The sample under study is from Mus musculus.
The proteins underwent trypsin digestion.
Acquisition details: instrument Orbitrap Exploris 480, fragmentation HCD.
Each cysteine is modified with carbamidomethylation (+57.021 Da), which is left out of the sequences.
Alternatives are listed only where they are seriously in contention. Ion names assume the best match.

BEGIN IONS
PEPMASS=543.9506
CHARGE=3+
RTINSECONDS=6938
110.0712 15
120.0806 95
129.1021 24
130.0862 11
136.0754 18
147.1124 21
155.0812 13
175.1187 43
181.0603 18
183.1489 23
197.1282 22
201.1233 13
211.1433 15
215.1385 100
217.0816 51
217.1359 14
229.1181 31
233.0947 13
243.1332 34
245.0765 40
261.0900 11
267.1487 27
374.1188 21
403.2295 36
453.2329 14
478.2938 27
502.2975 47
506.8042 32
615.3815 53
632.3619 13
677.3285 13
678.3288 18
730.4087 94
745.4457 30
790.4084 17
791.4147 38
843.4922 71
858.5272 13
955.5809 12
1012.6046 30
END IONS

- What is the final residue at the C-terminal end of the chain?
  Lysine [K].

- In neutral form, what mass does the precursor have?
  Subtract 1.00728 from the m/z and multiply the result by 3: 1628.830 Da.

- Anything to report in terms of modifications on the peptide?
  No modification to report.

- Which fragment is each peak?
  147.1124 (y1 +K), 632.3619 (y5), 745.4457 (y6 +L), 858.5272 (y7 +I), 955.5809 (y8 +P), 478.2938 (y8²⁺), 1012.6046 (y9 +G), 506.8042 (y9²⁺), 245.0765 (b2 +DE), 374.1188 (b3 +E), 129.1021 (y1-H2O), 130.0862 (y1-NH3), 217.0816 (a2)

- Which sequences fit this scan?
  DEEMIGPILDKLEK
Conf.: 0.99
Further peaks fit a co-eluting peptide: EIIDLVLDR (2+), giving 175.1187 (y1), 243.1332 (b2), 403.2295 (y3), 502.2975 (y4), 615.3815 (y5), 730.4087 (y6), 843.4922 (y7)